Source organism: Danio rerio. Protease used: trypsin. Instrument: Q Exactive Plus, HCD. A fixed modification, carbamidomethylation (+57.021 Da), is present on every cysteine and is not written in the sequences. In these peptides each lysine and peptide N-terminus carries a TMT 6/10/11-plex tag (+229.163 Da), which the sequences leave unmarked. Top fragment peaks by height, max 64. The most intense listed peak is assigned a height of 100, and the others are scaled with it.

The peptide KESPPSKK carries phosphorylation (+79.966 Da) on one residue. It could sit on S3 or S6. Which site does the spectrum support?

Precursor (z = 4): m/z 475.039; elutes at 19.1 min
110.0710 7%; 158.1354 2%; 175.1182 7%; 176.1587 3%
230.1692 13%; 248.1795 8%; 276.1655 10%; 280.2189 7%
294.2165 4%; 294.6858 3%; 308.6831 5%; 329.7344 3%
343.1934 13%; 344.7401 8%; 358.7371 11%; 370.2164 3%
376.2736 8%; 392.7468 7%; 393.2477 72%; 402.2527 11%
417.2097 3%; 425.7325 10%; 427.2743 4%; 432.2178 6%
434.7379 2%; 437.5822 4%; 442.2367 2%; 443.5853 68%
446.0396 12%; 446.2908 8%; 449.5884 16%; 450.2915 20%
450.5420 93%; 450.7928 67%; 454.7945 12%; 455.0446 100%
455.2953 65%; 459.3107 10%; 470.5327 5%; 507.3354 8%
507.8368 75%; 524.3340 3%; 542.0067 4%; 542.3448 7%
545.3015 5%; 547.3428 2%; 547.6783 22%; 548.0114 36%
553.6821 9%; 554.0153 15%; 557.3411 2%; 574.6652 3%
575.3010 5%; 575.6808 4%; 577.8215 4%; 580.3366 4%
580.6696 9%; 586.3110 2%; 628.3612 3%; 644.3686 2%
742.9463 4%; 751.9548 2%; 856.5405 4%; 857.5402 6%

S3 carries the modification: KES[Phospho]PPSKK. When tested against b3^2 at 442.2367, y4^2 at 459.3107 and y5^2 at 507.8368, the placement at S3 holds and the placement at S6 does not.

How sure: secure
Explained peaks: 450.5420 [precursor-H3PO4^4] | 507.8368 [y5^2] | 393.2477 [b3-H3PO4^2] | 450.7928 [y4-NH3^2] | 230.1692 [whole tag] | 358.7371 [b2^2] | 459.3107 [y4^2] | 376.2736 [y1] | 542.3448 [y6-H3PO4^2] | 470.5327 [precursor-H2O^4] | 294.2165 [b1^2] | 442.2367 [b3^2]